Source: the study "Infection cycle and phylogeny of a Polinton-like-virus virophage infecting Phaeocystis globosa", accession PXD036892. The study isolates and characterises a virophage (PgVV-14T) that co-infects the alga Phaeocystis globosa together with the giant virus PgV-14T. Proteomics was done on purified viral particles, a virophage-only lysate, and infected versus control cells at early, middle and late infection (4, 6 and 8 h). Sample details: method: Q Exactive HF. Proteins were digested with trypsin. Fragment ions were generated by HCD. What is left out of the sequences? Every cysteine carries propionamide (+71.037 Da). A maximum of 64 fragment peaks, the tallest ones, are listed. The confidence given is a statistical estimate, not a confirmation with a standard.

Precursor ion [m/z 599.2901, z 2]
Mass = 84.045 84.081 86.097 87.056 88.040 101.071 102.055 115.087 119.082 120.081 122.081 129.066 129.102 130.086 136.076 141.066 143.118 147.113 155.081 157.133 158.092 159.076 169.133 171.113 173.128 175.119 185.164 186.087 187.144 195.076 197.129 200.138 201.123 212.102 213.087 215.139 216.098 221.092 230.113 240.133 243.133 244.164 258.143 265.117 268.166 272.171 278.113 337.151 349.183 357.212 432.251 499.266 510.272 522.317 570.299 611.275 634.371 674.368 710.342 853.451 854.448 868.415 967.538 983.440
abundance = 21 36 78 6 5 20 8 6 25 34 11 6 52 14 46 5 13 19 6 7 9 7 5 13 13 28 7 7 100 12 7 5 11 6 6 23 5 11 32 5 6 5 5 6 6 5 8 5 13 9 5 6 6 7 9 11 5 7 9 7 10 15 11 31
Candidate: TIDGTVFDSSR (confidence 0.99)
Formula: C50H80N14O20
Calculated monoisotopic mass: 1196.5673 Da
Precursor mass error: -1.4 ppm
Matched intensity: 40%
Cleavages seen: 6 of 10
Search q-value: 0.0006
Protein match: peptidylprolyl isomerase (PANT1444_LOCUS13682, A0A7S0HTQ4)
Residues: 80-90
Precursor neutral mass: 1196.566 Da
Residues whose order the peaks leave open: T1-I2, G4-T5, F7-D8
Annotated peaks:
175.119  y1
349.183  y3
611.275  y5
710.342  y6
868.415  y8
983.440  y9
215.139  b2
158.092  y1-NH3
197.129  b2-H2O
187.144  a2
240.133  internal GTV-H2O
258.143  internal GTV
86.097  imm. L/I
88.040  imm. D
120.081  imm. F